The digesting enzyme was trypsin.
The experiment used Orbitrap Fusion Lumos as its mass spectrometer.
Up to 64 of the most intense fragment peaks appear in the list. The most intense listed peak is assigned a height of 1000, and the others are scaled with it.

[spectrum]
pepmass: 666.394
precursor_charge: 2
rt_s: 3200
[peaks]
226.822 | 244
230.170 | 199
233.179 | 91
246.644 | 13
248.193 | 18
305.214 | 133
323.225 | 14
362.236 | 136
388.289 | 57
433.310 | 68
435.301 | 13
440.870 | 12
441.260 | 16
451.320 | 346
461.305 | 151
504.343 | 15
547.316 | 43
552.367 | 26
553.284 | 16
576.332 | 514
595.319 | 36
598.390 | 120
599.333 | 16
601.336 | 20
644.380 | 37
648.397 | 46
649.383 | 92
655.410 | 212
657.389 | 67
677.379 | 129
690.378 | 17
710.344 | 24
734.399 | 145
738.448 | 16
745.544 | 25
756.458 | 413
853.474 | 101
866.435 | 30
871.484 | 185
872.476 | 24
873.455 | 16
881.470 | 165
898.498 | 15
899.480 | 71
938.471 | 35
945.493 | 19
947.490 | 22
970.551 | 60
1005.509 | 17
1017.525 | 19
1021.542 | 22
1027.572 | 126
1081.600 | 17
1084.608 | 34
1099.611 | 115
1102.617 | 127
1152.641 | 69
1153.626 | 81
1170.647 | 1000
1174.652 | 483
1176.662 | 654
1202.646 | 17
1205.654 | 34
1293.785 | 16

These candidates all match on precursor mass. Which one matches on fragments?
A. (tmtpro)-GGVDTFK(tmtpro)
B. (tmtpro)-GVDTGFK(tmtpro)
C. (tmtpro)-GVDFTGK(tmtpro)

(tmtpro)-GVDTGFK(tmtpro) (B). Ion matches (b and y): 6 for A, 12 for B and 8 for C.

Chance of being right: 0.99
Peak identities: 305.214 whole tag; 362.236 b1; 433.310 a2; 451.320 y1; 461.305 b2; 576.332 b3; 598.390 y2; 649.383 a4; 655.410 y3; 657.389 prec-H2O²⁺; 677.379 b4; 734.399 b5; 738.448 y4-H2O; 756.458 y4; 853.474 y5-H2O; 871.484 y5; 881.470 b6; 970.551 y6